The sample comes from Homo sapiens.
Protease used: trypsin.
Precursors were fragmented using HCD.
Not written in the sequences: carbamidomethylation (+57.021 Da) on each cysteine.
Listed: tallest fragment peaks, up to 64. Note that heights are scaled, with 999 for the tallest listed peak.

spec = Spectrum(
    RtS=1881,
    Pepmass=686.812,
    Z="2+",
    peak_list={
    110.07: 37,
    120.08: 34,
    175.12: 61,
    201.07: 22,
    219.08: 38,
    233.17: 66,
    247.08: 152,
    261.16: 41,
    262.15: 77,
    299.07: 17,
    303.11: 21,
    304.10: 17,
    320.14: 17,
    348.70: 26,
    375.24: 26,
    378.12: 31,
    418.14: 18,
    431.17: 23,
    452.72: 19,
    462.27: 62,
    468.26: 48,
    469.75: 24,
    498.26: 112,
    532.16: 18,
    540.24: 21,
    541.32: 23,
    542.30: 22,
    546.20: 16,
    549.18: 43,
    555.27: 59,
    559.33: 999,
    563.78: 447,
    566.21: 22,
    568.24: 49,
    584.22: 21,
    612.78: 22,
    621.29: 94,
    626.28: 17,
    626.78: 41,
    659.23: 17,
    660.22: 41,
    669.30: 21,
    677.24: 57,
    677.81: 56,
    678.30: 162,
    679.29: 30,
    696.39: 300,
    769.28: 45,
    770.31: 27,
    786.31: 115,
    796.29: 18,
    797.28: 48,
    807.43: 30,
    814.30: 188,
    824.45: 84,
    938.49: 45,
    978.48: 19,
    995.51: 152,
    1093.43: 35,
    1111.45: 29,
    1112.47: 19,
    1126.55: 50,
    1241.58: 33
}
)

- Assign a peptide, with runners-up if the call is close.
  MDMGNQHPSISR
Match confidence: confident, 99%
Other possibilities: none in contention

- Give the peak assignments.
  110.07 = immonium H; 175.12 = y1; 219.08 = a2; 247.08 = b2; 262.15 = y2; 303.11 = MGN internal; 304.10 = DMG internal; 348.70 = y6++; 375.24 = y3; 378.12 = b3; 418.14 = DMGN internal; 431.17 = MGNQ internal; 462.27 = y4; 469.75 = y8++; 498.26 = y9++; 532.16 = b5-NH3; 541.32 = y5-H2O; 542.30 = y5-NH3; 549.18 = b5; 555.27 = y10-NH3++; 559.33 = y5; 563.78 = y10++; 612.78 = y11-NH3++; 621.29 = y11++; 659.23 = b6-H2O; 660.22 = b6-NH3; 677.24 = b6; 677.81 = precursor-H2O++; 678.30 = precursor-NH3++; 696.39 = y6; 786.31 = a7; 796.29 = b7-H2O; 797.28 = b7-NH3; 814.30 = b7; 824.45 = y7; 938.49 = y8; 978.48 = y9-NH3; 995.51 = y9; 1126.55 = y10; 1241.58 = y11

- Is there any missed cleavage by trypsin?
  The peptide contains none.

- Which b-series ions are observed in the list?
  b2, b3, b5, b6 and b7.